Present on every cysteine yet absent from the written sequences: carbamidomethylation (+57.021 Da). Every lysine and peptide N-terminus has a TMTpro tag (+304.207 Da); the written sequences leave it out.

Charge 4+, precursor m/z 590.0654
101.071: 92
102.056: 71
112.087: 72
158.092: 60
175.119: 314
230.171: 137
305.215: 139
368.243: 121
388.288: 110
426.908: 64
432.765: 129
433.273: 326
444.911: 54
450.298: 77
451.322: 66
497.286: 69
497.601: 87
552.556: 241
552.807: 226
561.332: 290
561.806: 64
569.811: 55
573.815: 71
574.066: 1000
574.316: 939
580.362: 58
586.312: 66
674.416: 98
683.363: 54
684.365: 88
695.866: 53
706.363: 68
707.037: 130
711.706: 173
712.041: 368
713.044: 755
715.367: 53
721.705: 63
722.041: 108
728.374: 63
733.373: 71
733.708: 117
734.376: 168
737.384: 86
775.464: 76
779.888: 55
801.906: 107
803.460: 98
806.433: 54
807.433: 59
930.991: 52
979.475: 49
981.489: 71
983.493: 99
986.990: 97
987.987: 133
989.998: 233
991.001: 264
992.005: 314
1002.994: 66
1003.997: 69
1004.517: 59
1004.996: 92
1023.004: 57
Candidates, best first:
1. QQLEM(ox)EREEEQKR (confident, 99%)
Molecular formula: C85[13C]14H167N25[15N]4O34S; Precursor mass error: +1.0 ppm; Bonds covered: 10 of 12; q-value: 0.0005; Residues whose order the peaks leave open: M5-E6, Q11-K12
Fragment matches:
- Imm-Q, 101.071
- Imm-E, 102.056
- Imm-R-NH3, 112.087
- y1-NH3, 158.092
- y1, 175.119
- whole tag, 305.215
- y3++, 368.243
- y7+++, 426.908
- y4++, 432.765
- b1, 433.273
- y5++, 497.286
- y6-H2O++, 552.807
- b2, 561.332
- y6++, 561.806
- precursor-CH4SO++++, 574.066
- precursor-CH4SO++++ 13C, 574.316
- b3, 674.416
- y8-NH3++, 695.866
- b12+++, 728.374
- a4, 775.464
- b4, 803.460

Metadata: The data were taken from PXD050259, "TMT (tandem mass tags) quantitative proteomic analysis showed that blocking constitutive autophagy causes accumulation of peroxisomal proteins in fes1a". Origin (species): Arabidopsis thaliana. The sample: material: seedlings; medium: MS solid medium. The digest was prepared with trypsin. The spectra come from Q Exactive HF, and fragmentation was by HCD.